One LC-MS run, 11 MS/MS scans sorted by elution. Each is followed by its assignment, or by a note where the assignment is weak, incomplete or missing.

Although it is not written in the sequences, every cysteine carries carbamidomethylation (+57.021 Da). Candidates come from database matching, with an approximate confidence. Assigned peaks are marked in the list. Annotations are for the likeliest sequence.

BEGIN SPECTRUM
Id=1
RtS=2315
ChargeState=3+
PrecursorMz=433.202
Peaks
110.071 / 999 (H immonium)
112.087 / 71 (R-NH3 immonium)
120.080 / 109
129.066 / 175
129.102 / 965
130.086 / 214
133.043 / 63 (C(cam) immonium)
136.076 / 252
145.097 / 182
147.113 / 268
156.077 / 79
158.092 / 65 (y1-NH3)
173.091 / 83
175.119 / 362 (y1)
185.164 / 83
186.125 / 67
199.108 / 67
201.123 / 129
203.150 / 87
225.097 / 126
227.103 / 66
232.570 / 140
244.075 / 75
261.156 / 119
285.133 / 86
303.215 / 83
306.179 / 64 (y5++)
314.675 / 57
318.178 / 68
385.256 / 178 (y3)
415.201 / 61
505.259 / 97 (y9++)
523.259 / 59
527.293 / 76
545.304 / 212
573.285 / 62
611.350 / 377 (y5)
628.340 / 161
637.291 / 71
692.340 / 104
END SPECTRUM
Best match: QCSSSHPEPIR 0.90

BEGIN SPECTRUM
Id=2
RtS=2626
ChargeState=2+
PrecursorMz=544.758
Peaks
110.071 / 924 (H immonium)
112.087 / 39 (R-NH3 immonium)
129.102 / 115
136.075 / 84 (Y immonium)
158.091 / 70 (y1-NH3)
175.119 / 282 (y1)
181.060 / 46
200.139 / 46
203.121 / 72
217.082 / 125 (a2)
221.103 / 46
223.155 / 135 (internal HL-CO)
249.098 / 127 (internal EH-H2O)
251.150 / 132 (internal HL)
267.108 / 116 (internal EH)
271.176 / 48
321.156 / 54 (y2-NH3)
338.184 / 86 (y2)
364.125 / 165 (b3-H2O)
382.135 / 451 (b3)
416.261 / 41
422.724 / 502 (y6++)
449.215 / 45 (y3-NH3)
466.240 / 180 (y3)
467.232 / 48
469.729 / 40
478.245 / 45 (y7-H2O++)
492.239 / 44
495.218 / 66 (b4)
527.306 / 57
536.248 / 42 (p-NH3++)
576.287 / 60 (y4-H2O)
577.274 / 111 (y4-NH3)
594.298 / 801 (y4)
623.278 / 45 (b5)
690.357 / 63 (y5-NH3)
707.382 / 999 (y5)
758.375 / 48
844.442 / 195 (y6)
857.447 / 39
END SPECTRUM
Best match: DEHLQQYR 0.99

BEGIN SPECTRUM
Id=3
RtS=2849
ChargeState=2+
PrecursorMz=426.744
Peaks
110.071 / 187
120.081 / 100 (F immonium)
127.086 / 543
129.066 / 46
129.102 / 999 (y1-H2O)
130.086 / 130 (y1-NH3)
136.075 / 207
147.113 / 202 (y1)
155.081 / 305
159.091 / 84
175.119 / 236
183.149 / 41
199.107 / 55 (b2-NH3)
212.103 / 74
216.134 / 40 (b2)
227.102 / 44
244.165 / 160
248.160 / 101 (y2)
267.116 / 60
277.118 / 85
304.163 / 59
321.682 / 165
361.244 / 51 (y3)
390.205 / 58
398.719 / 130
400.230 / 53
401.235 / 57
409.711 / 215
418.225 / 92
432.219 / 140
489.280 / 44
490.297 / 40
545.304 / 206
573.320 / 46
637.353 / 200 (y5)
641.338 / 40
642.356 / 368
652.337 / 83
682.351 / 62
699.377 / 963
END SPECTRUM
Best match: SKFELTK 0.90

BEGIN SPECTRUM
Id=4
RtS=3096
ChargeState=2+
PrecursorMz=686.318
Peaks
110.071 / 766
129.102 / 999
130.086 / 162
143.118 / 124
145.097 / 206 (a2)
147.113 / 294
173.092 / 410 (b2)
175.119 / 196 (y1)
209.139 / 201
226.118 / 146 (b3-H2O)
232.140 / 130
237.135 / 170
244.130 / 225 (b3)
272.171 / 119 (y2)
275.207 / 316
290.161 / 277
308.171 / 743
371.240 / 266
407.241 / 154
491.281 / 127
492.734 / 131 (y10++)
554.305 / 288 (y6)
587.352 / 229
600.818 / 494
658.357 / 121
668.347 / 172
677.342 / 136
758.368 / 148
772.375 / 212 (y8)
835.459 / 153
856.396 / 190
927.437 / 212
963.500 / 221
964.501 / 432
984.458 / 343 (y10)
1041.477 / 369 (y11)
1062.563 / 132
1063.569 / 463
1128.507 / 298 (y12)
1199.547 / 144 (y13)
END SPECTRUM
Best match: TAASGPDSMGGPAPR 0.99
Probable second peptide in the scan: GIHVETLETDKK, 2+, precursor 685.37. Ions: y1 147.113, y2 275.207, b3 308.171, b4 407.241, y4 491.281, y8 963.500, y9 1062.563

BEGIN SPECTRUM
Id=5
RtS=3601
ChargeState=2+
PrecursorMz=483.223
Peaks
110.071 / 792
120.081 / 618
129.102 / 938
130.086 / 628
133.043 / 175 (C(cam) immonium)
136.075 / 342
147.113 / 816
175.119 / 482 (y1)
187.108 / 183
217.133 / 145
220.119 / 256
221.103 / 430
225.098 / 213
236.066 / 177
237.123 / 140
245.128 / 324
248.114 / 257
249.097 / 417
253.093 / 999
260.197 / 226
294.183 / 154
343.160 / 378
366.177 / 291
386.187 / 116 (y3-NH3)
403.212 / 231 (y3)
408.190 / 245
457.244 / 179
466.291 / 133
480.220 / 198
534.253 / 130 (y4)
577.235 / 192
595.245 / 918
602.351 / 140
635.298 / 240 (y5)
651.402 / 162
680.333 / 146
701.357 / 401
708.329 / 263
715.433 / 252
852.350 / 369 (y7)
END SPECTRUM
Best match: LGCTMPMR 0.90

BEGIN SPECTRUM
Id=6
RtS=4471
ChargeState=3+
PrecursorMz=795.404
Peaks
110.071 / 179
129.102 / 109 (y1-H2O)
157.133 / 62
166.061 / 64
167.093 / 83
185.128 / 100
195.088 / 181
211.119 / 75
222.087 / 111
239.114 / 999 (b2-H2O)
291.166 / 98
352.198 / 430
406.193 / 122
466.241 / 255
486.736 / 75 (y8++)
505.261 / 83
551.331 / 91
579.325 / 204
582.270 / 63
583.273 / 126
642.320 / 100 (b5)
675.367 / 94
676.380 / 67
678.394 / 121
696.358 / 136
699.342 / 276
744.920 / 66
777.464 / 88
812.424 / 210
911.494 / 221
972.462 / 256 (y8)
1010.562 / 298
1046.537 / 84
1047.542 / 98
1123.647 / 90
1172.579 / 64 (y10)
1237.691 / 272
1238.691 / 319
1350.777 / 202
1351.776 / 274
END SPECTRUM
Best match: QQQEKETQIVSLPQEENEVK 0.60

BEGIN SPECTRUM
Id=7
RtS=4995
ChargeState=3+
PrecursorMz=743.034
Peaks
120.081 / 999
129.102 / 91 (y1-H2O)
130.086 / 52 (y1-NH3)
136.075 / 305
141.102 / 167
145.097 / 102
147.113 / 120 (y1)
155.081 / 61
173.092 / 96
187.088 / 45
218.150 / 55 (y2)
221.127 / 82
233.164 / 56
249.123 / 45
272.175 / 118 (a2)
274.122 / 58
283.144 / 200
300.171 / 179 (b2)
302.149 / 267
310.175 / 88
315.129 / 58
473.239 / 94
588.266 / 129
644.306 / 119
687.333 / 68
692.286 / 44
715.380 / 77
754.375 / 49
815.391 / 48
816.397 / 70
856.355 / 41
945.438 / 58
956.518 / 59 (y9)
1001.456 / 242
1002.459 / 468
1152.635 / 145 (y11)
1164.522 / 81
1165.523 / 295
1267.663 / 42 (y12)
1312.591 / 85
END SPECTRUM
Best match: LWMAAMQQDPVASSHKIDAK 0.90
Probable second peptide in the scan: ATFYGEQVDYYK, 2+, precursor 742.34. Ions: b2 173.092, y2 310.175, y3 473.239, y4 588.266, y5 687.333, y6 815.391, y8 1001.456, y9 1164.522

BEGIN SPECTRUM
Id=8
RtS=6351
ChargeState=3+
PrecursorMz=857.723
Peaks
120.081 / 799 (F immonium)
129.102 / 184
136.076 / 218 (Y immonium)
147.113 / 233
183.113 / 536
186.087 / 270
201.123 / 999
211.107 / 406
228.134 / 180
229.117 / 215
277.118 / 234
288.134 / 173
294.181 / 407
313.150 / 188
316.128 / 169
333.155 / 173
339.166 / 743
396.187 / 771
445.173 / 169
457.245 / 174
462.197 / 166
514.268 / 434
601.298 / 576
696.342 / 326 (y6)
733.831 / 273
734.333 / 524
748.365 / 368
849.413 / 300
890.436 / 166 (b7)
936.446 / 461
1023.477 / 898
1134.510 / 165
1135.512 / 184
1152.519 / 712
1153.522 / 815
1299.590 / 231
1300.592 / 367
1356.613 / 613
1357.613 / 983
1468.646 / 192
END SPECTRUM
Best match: TRDEFLQYACDITFDPDTAHR 0.60
Probable second peptide in the scan: EVQGFESSTFSGYFK, 2+, precursor 856.89. Ions: y1 147.113, b2 229.117, y2 294.181, y3 457.245, y4 514.268, y5 601.298, y6 748.365, y7 849.413, y8 936.446, y9 1023.477, y10 1152.519, y11 1299.590, y12 1356.613

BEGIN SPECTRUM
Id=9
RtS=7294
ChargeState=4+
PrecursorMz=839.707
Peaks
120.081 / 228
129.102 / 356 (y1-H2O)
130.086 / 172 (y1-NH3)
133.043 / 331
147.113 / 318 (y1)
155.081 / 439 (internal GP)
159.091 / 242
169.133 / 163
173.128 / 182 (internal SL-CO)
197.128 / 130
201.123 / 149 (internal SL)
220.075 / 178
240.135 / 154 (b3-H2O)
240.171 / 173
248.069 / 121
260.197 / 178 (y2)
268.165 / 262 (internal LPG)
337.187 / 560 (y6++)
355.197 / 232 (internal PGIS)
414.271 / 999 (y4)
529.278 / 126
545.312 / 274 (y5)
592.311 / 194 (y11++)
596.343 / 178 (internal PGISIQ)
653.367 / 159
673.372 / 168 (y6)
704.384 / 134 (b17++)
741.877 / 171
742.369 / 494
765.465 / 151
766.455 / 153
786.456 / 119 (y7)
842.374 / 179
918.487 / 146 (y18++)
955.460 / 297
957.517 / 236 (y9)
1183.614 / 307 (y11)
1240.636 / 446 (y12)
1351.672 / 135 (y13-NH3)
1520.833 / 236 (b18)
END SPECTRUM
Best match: GSLGAAGELKGPAIGGALPGISIQGPEGNLQMPGIK 0.90

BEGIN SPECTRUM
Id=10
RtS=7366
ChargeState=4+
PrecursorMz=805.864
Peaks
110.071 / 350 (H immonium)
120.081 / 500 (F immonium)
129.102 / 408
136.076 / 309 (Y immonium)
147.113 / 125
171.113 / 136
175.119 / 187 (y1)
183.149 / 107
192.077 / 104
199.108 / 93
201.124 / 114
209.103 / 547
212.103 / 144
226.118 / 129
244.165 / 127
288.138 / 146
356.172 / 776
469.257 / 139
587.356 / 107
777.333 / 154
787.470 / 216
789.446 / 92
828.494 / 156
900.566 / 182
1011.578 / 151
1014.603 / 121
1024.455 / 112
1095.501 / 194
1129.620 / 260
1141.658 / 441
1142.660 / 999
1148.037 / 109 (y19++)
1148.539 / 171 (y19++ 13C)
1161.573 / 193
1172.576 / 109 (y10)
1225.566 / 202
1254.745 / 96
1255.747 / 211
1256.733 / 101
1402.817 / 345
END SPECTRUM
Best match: MCPNYFIPQCNMLEHLSEETVMLHAR 0.60

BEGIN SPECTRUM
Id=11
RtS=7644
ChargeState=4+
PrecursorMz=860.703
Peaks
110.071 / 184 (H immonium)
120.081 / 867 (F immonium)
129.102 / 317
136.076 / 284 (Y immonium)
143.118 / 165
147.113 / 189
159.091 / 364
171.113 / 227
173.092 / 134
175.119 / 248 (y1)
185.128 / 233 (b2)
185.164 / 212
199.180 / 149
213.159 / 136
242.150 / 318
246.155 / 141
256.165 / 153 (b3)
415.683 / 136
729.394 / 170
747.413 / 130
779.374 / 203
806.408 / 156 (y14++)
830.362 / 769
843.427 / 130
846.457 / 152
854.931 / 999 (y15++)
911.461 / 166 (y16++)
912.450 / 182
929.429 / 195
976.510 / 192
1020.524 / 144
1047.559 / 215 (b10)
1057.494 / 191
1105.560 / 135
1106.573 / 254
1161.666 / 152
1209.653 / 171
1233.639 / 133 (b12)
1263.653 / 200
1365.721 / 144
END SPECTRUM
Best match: IAAFFAESLPSVSGQIIPPAGYFSQVAEHIHR 0.90

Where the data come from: Sample species: Mus musculus. Cleaved with trypsin. Recorded with HCD fragmentation (instrument: Orbitrap Exploris 480).